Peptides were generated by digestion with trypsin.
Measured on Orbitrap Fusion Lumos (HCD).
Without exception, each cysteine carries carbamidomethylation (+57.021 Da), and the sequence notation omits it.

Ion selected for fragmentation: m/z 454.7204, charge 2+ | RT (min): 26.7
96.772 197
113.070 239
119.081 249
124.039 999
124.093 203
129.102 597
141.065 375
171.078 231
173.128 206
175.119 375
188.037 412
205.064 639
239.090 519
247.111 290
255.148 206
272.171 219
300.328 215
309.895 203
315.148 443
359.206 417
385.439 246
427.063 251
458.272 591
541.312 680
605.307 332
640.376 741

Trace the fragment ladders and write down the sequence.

A precursor at m/z 454.7204 with charge 2+ means a neutral mass of 907.426 Da.

We read the y series from the C-terminus, starting from water plus a proton (19.018):
y1 175.119: +156.101 = R
y2 272.171: +97.052 = P
y3 359.206: +87.035 = S
y4 458.272: +99.066 = V
y5 605.307: +147.035 = M(+15.99)
From the last y ion to the whole peptide (MH+): 303.13 = possibly M(+15.99) + R

Reading, N- to C-terminus: [gap 303.13]M[Oxidation]VSPR (unresolved stretches are given as masses).

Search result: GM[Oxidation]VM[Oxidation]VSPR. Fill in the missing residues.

Gap 303.13 -> GM[Oxidation]V (303.125)
Its calculated mass is 907.426 Da, and the precursor gives 907.426.

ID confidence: 99%
Assignments: y1 = 175.119 | y2 = 272.171 | y3 = 359.206 | y4 = 458.272 | y5 = 605.307 | b2 = 205.064 | y2-17 = 255.148 | y5-64 = 541.312 | y6-64 = 640.376 | b2-64 = 141.065